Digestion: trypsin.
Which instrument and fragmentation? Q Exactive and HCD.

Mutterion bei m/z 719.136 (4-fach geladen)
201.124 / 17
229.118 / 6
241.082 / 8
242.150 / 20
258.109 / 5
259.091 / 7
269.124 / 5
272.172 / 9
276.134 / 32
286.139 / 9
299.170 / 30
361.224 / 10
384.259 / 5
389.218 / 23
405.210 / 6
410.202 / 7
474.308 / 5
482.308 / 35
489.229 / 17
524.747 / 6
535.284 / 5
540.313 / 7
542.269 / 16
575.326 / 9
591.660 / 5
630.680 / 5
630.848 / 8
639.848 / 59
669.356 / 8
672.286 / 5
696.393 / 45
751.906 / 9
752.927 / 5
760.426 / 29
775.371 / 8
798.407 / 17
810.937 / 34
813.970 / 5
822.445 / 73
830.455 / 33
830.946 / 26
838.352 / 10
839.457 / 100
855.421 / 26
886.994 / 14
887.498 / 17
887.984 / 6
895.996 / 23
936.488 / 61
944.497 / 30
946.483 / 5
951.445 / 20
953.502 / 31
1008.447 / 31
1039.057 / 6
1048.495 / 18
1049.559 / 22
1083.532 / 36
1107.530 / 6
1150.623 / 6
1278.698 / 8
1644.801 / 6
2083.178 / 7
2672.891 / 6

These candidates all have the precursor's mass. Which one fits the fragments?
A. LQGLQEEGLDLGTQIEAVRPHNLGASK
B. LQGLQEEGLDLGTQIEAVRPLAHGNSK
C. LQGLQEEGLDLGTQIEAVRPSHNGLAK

B; LQGLQEEGLDLGTQIEAVRPLAHGNSK. Matched b and y fragment ions: 16 for A, 18 for B and 16 for C.

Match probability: 0.99
Peak identities:
- y4, 405.210
- y5, 542.269
- y11 2+, 575.326
- y12, 1278.698
- y12 2+, 639.848
- y13 2+, 696.393
- y14 2+, 760.426
- y15 2+, 810.937
- y16 2+, 839.457
- y17 2+, 895.996
- y18 2+, 953.502
- b2, 242.150
- b3, 299.170
- b5, 540.313
- b6, 669.356
- b7, 798.407
- b8, 855.421
- b10, 1083.532
- y12-H2O 2+, 630.848
- y14-NH3 2+, 751.906
- y16-H2O 2+, 830.455
- y16-NH3 2+, 830.946
- y17-H2O 2+, 886.994
- y17-NH3 2+, 887.498
- y18-H2O 2+, 944.497
- int LD-CO, 201.124
- int LD, 229.118
- int EE-H2O, 241.082
- int QE, 258.109
- int EE, 259.091
- int GLD, 286.139